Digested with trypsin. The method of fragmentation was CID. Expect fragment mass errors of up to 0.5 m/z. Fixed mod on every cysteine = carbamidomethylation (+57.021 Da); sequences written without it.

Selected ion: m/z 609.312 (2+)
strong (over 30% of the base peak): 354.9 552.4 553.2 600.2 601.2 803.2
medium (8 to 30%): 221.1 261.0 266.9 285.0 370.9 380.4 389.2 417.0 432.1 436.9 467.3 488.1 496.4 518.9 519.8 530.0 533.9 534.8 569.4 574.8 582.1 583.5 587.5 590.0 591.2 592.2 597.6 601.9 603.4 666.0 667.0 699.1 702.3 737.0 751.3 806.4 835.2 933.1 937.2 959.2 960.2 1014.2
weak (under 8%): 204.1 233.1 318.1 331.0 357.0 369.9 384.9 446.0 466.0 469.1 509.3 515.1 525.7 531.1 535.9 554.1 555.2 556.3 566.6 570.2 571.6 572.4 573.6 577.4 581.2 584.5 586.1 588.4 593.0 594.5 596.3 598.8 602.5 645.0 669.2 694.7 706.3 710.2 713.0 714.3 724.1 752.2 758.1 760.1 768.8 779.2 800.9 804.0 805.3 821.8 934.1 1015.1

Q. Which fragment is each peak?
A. y2 +GK (204.1), y4 +DI (432.1), y5 +S (518.9), y6 +F (666.0), y7 +L (779.2), y9 +PG (933.1), y9++ (467.3), y11++ +NG (552.4), b3 +[+42.0106]-ANG (285.0), b7 (699.1), b10 +SDI (1014.2), b3-H2O (266.9), b6-H2O (533.9), p-H2O++ (600.2), y5 isotope (519.8), y9 isotope (934.1), b10 isotope (1015.1)

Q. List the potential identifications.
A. [+42.0106]-ANGPGLFSDIGK (confident)

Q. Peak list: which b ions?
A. b3, b7 and b10.

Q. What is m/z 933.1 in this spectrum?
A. The peak at m/z 933.1 belongs to y9, i.e. the last 9 residues (PGLFSDIGK), charge 1+.